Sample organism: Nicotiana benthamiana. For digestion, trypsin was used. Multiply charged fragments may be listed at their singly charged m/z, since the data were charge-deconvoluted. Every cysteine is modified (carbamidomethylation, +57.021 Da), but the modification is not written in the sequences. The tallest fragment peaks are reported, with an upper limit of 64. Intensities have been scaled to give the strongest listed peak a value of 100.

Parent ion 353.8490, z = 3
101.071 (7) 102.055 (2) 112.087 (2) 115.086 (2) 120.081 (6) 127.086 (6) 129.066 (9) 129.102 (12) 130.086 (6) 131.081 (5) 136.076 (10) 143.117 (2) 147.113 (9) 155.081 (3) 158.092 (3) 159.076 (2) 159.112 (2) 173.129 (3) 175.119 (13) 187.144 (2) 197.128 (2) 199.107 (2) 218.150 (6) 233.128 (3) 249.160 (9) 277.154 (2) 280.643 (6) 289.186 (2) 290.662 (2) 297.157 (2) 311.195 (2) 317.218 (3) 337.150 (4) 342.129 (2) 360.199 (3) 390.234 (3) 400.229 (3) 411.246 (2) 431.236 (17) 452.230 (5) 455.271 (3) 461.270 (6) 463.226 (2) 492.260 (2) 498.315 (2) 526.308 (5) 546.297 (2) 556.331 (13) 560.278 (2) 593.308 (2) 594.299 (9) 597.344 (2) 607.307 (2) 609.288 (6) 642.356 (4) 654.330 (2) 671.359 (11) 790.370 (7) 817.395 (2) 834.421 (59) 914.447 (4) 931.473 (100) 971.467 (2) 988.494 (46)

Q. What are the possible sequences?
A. AGPYDRPQR, probability 0.99

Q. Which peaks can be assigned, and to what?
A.
175.119 y1
400.229 y3
556.331 y4
671.359 y5
834.421 y6
931.473 y7
988.494 y8
129.066 b2
158.092 y1-17
654.330 y5-17
817.395 y6-17
914.447 y7-17
971.467 y8-17
101.071 a2
127.086 GP-28 internal
155.081 GP internal
112.087 imm(R-17)
136.076 imm(Y)

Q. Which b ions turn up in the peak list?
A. b2.